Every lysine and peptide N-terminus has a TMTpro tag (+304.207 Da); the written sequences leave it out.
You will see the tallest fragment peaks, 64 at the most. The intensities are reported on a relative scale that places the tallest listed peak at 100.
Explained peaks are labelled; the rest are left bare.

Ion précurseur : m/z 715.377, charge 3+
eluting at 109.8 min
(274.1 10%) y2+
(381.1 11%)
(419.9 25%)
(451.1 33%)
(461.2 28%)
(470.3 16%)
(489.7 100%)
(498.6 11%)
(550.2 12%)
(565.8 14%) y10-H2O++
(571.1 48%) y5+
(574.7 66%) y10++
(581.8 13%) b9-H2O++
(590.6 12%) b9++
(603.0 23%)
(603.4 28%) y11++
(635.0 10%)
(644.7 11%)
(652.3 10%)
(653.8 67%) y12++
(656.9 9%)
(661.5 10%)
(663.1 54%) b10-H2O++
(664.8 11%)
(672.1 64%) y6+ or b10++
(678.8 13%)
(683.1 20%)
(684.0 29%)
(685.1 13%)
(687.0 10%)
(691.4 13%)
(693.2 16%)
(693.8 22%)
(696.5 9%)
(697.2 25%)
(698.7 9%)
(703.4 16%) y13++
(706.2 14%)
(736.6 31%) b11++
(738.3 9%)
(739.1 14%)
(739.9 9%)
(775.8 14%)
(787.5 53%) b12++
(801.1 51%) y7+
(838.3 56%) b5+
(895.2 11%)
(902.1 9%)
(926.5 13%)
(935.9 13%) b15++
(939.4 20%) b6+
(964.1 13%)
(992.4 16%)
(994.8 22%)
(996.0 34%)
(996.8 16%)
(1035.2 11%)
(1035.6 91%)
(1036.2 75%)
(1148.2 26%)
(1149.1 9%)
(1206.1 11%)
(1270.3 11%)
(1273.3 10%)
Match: VYTAVTGPSYETPAEVR, probability 99%
Modified residues: only the fixed ones
Chemical formula: C90[13C]7H151N21[15N]2O31
Neutral mass: 2143.109 Da
Peptide ends: one end was not made by the enzyme
Residues whose order the peaks leave open: V1-A4, P8-S9, P13-E15, V16-R17

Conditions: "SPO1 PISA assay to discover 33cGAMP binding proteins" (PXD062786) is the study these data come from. Sample species: Bacillus phage SPO1. Experimental condition: material: phage-infected cell lysate; extract: soluble protein after heat treatment (PISA); multiplexed conditions: buffer control, 3′3′-cGAMP 200 µM, 3′3′-cGG 200 µM; heat gradient 48–58 °C. Enzymatic digestion was performed using trypsin. Measured on Orbitrap Eclipse (CID). Fragment masses are of low resolution, good to about 0.5 m/z.